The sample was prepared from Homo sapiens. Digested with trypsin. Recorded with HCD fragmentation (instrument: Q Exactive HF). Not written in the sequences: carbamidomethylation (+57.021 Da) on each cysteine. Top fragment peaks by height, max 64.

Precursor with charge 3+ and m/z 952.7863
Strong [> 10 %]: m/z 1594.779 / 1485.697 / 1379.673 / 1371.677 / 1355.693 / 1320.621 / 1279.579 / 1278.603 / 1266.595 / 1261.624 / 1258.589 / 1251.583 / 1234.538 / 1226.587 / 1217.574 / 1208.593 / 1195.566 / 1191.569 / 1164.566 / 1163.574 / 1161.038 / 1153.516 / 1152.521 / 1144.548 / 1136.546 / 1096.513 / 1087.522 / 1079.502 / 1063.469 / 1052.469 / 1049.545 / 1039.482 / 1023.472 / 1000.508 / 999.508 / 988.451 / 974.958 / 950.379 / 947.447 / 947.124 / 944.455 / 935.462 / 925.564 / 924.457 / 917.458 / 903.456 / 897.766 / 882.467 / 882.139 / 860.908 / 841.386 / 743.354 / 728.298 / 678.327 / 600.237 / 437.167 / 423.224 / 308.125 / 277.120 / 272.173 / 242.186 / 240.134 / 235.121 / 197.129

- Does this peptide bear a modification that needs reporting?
  No, none to report.

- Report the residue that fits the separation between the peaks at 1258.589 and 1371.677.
  The match is leucine or isoleucine (L/I): gap 113.088, residue mass 113.084.

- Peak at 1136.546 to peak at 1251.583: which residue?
  The separation is 115.037, consistent with aspartate (D) at residue mass 115.027.

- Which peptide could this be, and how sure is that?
  YPDSHQLFVGNLPHDIDENELKEF
ID confidence: 0.99

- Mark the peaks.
  1161.038 is b20(2+), 1371.677 is b12, 1485.697 is y12, 1217.574 is b21(2+), 423.224 is y3, 1087.522 is b9, 1258.589 is b11, 1096.513 is b19(2+), 841.386 is b7, 988.451 is b8, 277.120 is y2-H2O, 728.298 is b6, 743.354 is y12(2+), 1152.521 is b20-NH3(2+), 947.124 is prec-NH3(3+), 974.958 is b17(2+), 1039.482 is b18(2+), 1136.546 is y9, 242.186 is int. LK, 1234.538 is y10-NH3, 1144.548 is b10, 917.458 is b16(2+), 860.908 is b15(2+), 600.237 is b5, 1251.583 is y10, 1023.472 is y8, 678.327 is int. PDSHQL, 235.121 is int. PH

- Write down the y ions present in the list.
  y3, y8, y9, y10 and y12.